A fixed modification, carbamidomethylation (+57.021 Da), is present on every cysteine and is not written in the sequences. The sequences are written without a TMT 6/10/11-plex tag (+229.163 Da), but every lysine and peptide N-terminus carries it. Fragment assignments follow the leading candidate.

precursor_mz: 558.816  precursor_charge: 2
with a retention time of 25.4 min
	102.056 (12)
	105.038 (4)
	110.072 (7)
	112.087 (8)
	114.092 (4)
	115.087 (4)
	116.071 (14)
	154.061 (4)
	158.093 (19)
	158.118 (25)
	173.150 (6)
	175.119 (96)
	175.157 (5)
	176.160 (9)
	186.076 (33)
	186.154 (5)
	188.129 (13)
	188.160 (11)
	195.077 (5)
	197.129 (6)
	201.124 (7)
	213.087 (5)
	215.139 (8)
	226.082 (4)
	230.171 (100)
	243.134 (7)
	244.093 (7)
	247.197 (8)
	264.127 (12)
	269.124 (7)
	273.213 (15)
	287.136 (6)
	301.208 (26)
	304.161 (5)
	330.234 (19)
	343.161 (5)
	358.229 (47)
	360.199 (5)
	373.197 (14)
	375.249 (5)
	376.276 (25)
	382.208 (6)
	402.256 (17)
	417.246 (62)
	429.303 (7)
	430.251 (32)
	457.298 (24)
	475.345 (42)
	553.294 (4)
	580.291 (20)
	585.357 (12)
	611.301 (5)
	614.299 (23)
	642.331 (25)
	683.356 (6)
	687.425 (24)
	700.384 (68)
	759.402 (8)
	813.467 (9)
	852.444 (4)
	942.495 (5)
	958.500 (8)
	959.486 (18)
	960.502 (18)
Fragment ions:
102.056: Imm-E
112.087: Imm-R-NH3
158.093: y1-NH3+
175.119: y1+
230.171: cleaved tag
287.136: y2-NH3+
304.161: y2+
330.234: a1+
343.161: VQD internal
358.229: b1+
417.246: y3+
429.303: a2+
457.298: b2+
585.357: b3+
683.356: b4-NH3+
700.384: b4+
759.402: y6+
813.467: b5+
Putative IDs:
1. QVQDLER, 0.99
Modified residues: only the fixed ones
Molecular formula: C44[13C]4H82N13[15N]O16
Theoretical neutral mass: 1115.6138 Da
Share of listed intensity explained: 48%
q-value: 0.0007
From protein: Regulator of nonsense transcripts 2 (Upf2, A2AT37)
Location: 997-1003
Protein's organism: Mus musculus
Order taken from the database: none

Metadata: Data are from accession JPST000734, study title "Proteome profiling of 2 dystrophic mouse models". Sample species: Mus musculus. Conditions of this sample: strain: C57BL/6 background; material: tibialis anterior muscle; health: mixed: healthy and Duchenne muscular dystrophy models; time: 16 weeks of age; multiplexed genotypes: wild type, mdx, mdx52 (3 mice each); fraction: IEF fraction 43. Proteolysis: trypsin. Note that the data were acquired on Q Exactive with HCD fragmentation.